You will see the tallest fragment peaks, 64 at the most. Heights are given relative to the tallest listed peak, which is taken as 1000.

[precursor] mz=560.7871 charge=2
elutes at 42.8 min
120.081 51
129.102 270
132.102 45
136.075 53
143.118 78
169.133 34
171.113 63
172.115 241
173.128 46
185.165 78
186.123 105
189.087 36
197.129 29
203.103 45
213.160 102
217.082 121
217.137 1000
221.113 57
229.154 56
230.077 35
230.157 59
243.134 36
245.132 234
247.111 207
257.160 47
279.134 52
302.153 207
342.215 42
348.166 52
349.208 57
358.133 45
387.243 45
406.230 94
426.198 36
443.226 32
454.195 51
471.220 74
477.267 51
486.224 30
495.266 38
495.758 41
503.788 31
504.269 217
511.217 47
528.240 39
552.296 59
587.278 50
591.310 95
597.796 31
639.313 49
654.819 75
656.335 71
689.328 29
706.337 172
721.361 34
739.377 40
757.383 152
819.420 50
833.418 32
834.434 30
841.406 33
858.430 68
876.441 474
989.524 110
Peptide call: MLGLDNAGKTT
Estimated probability: 99%
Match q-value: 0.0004 | Specificity: one end was not made by the enzyme
Annotated peaks:
120.081 51 <?>
129.102 270 <?>
132.102 45 <?>
136.075 53 <?>
143.118 78 <LG-CO internal>
169.133 34 <?>
171.113 63 <LG internal>
172.115 241 <?>
173.128 46 <?>
185.165 78 <?>
186.123 105 <GK internal>
189.087 36 <?>
197.129 29 <?>
203.103 45 <y2-H2O>
213.160 102 <?>
217.082 121 <?>
217.137 1000 <a2>
221.113 57 <y2>
229.154 56 <?>
230.077 35 <DN internal>
230.157 59 <?>
243.134 36 <?>
245.132 234 <b2>
247.111 207 <?>
257.160 47 <AGK internal>
279.134 52 <?>
302.153 207 <b3>
342.215 42 <?>
348.166 52 <?>
349.208 57 <y3>
358.133 45 <DNAG internal>
387.243 45 <?>
406.230 94 <y4>
426.198 36 <?>
443.226 32 <?>
454.195 51 <?>
471.220 74 <?>
477.267 51 <y5>
486.224 30 <?>
495.266 38 <y10 2+>
495.758 41 <?>
503.788 31 <?>
504.269 217 <?>
511.217 47 <?>
528.240 39 <?>
552.296 59 <?>
587.278 50 <?>
591.310 95 <y6>
597.796 31 <?>
639.313 49 <?>
654.819 75 <?>
656.335 71 <?>
689.328 29 <?>
706.337 172 <y7>
721.361 34 <?>
739.377 40 <?>
757.383 152 <?>
819.420 50 <y8>
833.418 32 <?>
834.434 30 <?>
841.406 33 <?>
858.430 68 <y9-H2O>
876.441 474 <y9>
989.524 110 <y10>

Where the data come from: Sample: Homo sapiens. The protein sample was treated with chymotrypsin for digestion. Measured on Orbitrap Eclipse (HCD).